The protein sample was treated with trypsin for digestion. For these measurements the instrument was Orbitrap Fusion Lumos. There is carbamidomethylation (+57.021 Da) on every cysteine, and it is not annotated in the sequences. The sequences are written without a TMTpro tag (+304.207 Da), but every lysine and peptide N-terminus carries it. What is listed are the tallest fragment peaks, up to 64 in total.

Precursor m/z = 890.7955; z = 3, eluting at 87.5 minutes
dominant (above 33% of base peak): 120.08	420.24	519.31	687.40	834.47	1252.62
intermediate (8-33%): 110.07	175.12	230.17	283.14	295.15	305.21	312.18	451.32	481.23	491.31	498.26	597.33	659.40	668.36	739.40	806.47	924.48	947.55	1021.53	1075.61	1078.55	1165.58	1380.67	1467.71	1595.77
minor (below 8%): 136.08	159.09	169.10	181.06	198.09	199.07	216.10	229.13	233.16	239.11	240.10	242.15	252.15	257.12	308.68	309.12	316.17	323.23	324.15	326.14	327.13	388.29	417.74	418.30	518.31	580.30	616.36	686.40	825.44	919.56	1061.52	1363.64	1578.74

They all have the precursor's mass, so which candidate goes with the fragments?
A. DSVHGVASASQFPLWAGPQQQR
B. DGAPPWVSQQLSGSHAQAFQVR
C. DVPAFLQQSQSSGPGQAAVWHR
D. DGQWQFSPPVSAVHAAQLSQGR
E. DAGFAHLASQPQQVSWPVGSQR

(C)

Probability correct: 99%
Peak annotations: Imm-H = 110.07, Imm-F = 120.08, Imm-W = 159.09, int. PA = 169.10, y1 = 175.12, int. QS-H2O = 198.09, int. QS = 216.10, int. QQ-CO = 229.13, int. LQ = 242.15, int. QQ = 257.12, int. PGQ = 283.14, y2-NH3 = 295.15, cleaved tag = 305.21, y2 = 312.18, int. PAF = 316.17, int. WH = 324.15, b1 = 420.24, y3-NH3 = 481.23, a2 = 491.31, y3 = 498.26, b2 = 519.31, y4-NH3 = 580.30, y4 = 597.33, b3 = 616.36, a4 = 659.40, y5 = 668.36, b4 = 687.40, y6 = 739.40, a5 = 806.47, b5 = 834.47, a6 = 919.56, y8 = 924.48, b6 = 947.55, y9 = 1021.53, y10-NH3 = 1061.52, b7 = 1075.61, y10 = 1078.55, y11 = 1165.58, y12 = 1252.62, y13-NH3 = 1363.64, y13 = 1380.67, y14 = 1467.71, y15-NH3 = 1578.74, y15 = 1595.77